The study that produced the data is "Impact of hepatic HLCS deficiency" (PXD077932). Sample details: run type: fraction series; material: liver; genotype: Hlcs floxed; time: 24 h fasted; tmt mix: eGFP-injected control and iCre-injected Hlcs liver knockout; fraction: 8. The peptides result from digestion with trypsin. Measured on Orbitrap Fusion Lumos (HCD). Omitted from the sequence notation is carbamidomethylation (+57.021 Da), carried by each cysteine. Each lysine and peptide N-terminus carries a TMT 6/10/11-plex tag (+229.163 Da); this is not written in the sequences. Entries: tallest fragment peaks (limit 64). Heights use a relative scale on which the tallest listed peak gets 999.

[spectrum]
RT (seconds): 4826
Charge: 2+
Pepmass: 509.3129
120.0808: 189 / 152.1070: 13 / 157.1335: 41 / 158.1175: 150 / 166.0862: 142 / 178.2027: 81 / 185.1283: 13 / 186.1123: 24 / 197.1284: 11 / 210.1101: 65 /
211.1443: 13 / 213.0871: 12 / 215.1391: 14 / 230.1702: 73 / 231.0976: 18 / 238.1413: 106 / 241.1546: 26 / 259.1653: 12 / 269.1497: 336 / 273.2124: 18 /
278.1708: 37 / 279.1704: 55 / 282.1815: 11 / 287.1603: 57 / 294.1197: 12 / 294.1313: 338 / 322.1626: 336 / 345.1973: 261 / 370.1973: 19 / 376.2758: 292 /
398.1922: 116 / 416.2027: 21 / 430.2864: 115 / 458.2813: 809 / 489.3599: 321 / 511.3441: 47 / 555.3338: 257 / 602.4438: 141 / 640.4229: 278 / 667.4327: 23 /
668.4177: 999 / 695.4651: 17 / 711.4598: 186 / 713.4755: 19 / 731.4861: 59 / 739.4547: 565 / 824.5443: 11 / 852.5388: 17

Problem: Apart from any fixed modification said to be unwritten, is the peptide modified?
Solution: No, none to report.

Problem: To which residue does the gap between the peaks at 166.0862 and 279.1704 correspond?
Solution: A gap of 113.0842 fits leucine or isoleucine (L/I), residue mass 113.0841.

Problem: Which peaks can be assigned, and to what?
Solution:
166.0862	y1+ +F
279.1704	y2+ +L
345.1973	b1+ +D
458.2813	b2+ +L
555.3338	b3+ +P
668.4177	b4+ +L
739.4547	b5+ +A
852.5388	b6+ +L
430.2864	a2+
640.4229	a4+
711.4598	a5+
824.5443	a6+
157.1335	LA-CO internal
185.1283	LA internal
211.1443	LP internal
282.1815	PLA internal
120.0808	imm F
230.1702	cleaved tag

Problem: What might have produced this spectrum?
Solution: DLPLALF [0.99]

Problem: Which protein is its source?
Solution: Ribokinase (Rbks, Q8R1Q9), residues 317 to 323.

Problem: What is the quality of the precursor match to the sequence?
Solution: Expected m/z 509.3127; deviation +0.3 ppm.

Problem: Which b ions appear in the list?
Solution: b1, b2, b3, b4, b5 and b6.